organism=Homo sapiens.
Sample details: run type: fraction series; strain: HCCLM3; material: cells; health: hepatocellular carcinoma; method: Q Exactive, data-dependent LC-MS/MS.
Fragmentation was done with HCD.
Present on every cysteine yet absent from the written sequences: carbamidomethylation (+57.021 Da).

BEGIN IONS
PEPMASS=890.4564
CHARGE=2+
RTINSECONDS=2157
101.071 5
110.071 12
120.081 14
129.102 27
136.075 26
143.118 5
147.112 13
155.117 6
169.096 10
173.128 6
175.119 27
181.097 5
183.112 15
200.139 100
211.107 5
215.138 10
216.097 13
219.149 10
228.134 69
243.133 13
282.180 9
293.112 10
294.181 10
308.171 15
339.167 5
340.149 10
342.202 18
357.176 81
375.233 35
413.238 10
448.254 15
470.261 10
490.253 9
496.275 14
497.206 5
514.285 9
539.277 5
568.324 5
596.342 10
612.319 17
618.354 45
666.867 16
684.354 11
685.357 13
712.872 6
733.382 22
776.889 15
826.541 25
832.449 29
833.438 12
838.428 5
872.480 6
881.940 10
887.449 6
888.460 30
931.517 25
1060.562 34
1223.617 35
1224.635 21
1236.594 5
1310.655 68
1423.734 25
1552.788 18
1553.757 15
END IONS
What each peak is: 175.119 y1 +R, 375.233 y3 +SI, 490.253 y4 +D, 618.354 y5 +K, 733.382 y6 +D, 832.449 y7 +V, 931.517 y8 +V, 1060.562 y9 +E, 1223.617 y10 +Y, 612.319 y10^2, 1310.655 y11 +S, 1423.734 y12 +L, 1552.788 y13 +E, 776.889 y13^2, 833.438 y14^2 +I, 228.134 b2 +NI, 357.176 b3 +E, 470.261 b4 +L, 211.107 b2-NH3, 339.167 b3-H2O, 340.149 b3-NH3, 539.277 b5-H2O, 200.139 a2, 881.940 p-NH3^2, 215.138 internal-IE-CO, 243.133 internal-IE, 293.112 internal-YE, 136.075 imm(Y)
Best hit: NIELSYEVVDKDSIR
Posterior probability: 0.99
Other candidates: none close
Modifications: none
Error: -3.8 ppm
From protein: U5 small nuclear ribonucleoprotein 200 kDa helicase (SNRNP200, O75643)
Organism: Homo sapiens
Observed mass: 1778.898 Da
Residues whose order the peaks leave open: S13-I14